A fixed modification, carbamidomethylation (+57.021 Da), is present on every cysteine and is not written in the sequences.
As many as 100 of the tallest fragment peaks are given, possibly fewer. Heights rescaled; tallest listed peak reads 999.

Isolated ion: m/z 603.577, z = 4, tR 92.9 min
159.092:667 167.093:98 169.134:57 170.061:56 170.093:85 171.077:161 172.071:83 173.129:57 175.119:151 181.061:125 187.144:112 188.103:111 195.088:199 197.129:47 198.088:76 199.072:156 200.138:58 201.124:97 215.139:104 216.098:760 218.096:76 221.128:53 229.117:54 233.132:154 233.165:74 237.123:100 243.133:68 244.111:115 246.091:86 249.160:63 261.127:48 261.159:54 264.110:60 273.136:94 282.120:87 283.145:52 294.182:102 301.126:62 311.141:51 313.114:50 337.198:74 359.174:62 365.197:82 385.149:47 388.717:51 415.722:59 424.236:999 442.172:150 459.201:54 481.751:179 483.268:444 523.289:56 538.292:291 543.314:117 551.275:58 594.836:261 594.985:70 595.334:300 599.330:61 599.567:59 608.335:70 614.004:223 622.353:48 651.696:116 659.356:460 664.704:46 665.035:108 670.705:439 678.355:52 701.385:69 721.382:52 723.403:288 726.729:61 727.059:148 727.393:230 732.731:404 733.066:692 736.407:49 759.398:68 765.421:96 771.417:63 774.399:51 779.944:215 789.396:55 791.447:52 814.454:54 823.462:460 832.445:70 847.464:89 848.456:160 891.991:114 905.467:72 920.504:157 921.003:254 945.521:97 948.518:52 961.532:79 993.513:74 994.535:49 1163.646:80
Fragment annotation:
175.119  y1 +R
483.268  y5
388.717  y7 2+ +HR
847.464  y8 +A
424.236  y8 2+
481.751  y9 2+ +D
538.292  y10 2+ +L
594.836  y11 2+ +I
659.356  y12 2+ +E
723.403  y13 2+ +K
779.944  y14 2+ +L
823.462  y15 2+ +S
891.991  y16 2+ +H
920.504  y17 2+ +G
614.004  y17 3+
651.696  y18 3+ +I
670.705  y19 3+ +G
732.731  y20 3+ +W
216.098  b2 +TN
459.201  b4 +WG
759.398  y7-NH3
415.722  y8-NH3 2+
814.454  y15-H2O 2+
198.088  b2-H2O
199.072  b2-NH3
385.149  b3-NH3
442.172  b4-NH3
774.399  b14-NH3 2+
188.103  a2
167.093  int. GH-CO
173.129  int. SL-CO
195.088  int. GH
201.124  int. SL
215.139  int. EI-CO
229.117  int. LD
243.133  int. EI
264.110  int. GHS-H2O
282.120  int. GHS
159.092  imm. W
595.334  y11 2+ 13C
733.066  y20 3+ 13C
921.003  y17 2+ 13C
Peptide: TNWGIGHSLKEILDAHRPPGGR 99%
Modified residues: none
Calculated mass: 2410.2618 Da
Explained intensity: 68%
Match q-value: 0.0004
Measured neutral mass: 2410.279 Da
Residues whose order the peaks leave open: T1-N2, H16-R17, P18-G21

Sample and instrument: Cleaved with trypsin. The data come from Q Exactive.